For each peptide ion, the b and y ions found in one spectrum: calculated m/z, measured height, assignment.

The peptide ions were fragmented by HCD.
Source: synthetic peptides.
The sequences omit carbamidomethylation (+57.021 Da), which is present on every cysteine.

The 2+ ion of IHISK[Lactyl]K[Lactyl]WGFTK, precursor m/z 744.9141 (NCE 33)
147.113(9%) "y1"
248.160(15%) "y2"
251.150(100%) "b2"
364.234(28%) "b3"
395.229(5%) "y3"
451.266(3%) "b4"
452.250(20%) "y4"
519.293(2%) "b7^2"
547.803(2%) "b8^2"
563.301(1%) "y8^2"
619.843(1%) "y9^2"
638.330(22%) "y5"
651.382(3%) "b5"
688.372(33%) "y10^2"
838.446(15%) "y6"
851.499(7%) "b6"
1037.578(2%) "b7"
1038.562(9%) "y7"
1094.599(5%) "b8"
1125.594(57%) "y8"
1238.678(60%) "y9"
1342.715(1%) "b10"
1375.737(2%) "y10"

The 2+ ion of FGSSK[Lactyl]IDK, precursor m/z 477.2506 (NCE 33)
147.113(12%) "y1"
205.097(29%) "b2"
262.140(21%) "y2"
288.174(1%) "y4^2"
290.142(1%) "b5^2"
292.129(3%) "b3"
331.690(1%) "y5^2"
375.224(20%) "y3"
379.161(1%) "b4"
575.340(12%) "y4"
579.277(1%) "b5"
662.372(19%) "y5"
692.361(1%) "b6"
749.404(43%) "y6"
806.425(100%) "y7"

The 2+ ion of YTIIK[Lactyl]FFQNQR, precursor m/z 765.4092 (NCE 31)
175.119(17%) "y1"
265.118(41%) "b2"
303.178(11%) "y2"
378.202(23%) "b3"
417.220(21%) "y3"
491.286(4%) "b4"
493.273(1%) "b7^2"
520.270(10%) "y7^2"
545.279(25%) "y4"
576.812(1%) "y8^2"
633.354(1%) "y9^2"
691.403(3%) "b5"
692.347(54%) "y5"
838.471(1%) "b6"
839.416(100%) "y6"
985.539(1%) "b7"
1039.532(81%) "y7"
1152.616(50%) "y8"
1265.700(21%) "y9"
1366.748(2%) "y10"

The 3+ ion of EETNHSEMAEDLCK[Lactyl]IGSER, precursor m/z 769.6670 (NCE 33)
175.119(31%) "y1"
259.092(3%) "b2"
304.162(9%) "y2"
381.211(4%) "y6^2"
391.194(16%) "y3"
448.215(100%) "y4"
515.201(2%) "b9^2"
561.299(68%) "y5"
611.242(6%) "b5"
637.236(6%) "b11^2"
698.274(8%) "b6"
761.415(49%) "y6"
827.317(15%) "b7"
958.357(20%) "b8"
1029.394(19%) "b9"
1158.437(8%) "b10"
1273.464(29%) "b11"
1386.548(9%) "b12"

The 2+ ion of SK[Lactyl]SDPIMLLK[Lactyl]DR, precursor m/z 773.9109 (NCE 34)
175.119(12%) "y1"
288.155(37%) "b2"
290.146(4%) "y2"
375.187(12%) "b3"
490.214(6%) "b4"
490.262(8%) "y3"
529.307(3%) "y8^2"
587.267(1%) "b5"
603.346(16%) "y4"
700.351(2%) "b6"
716.430(14%) "y5"
831.392(1%) "b7"
847.471(24%) "y6"
944.476(1%) "b8"
960.555(8%) "y7"
1057.607(100%) "y8"
1172.634(19%) "y9"
1259.666(56%) "y10"

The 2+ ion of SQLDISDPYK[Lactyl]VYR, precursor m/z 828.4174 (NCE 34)
175.119(6%) "y1"
216.098(51%) "b2"
329.182(5%) "b3"
338.182(6%) "y2"
437.251(4%) "y3"
444.209(10%) "b4"
449.245(1%) "y6^2"
557.293(1%) "b5"
637.367(3%) "y4"
644.325(1%) "b6"
800.430(2%) "y5"
897.483(100%) "y6"
1012.510(9%) "y7"
1099.542(31%) "y8"
1212.626(13%) "y9"
1327.653(20%) "y10"
1440.737(13%) "y11"

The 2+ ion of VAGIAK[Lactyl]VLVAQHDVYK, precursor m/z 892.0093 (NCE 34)
147.113(24%) "y1"
171.113(47%) "b2"
228.134(99%) "b3"
310.176(24%) "y2"
341.218(30%) "b4"
409.245(11%) "y3"
412.255(15%) "b5"
524.271(18%) "y4"
612.372(36%) "b6"
661.330(46%) "y5"
686.385(5%) "y11^2"
711.440(21%) "b7"
721.904(8%) "y12^2"
789.389(19%) "y6"
824.524(11%) "b8"
842.475(4%) "y15^2"
860.426(82%) "y7"
959.495(61%) "y8"
1072.579(100%) "y9"
1171.647(74%) "y10"
1371.763(34%) "y11"
1374.774(9%) "b13"
1442.800(54%) "y12"

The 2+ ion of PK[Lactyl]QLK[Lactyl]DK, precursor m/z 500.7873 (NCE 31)
147.113(63%) "y1"
262.140(70%) "y2"
298.176(100%) "b2"
352.203(2%) "y5^2"
370.221(2%) "b5^2"
426.235(65%) "b3"
427.735(1%) "b6^2"
452.261(10%) "y6^2"
462.256(59%) "y3"
539.319(39%) "b4"
575.340(45%) "y4"
703.398(88%) "y5"
739.435(13%) "b5"
854.462(27%) "b6"
903.515(95%) "y6"

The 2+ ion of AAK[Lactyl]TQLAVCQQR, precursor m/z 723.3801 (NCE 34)
143.081(10%) "b2"
175.119(28%) "y1"
303.178(12%) "y2"
343.198(100%) "b3"
431.236(19%) "y3"
444.245(19%) "b4"
572.304(6%) "b5"
685.388(8%) "b6"
756.425(5%) "b7"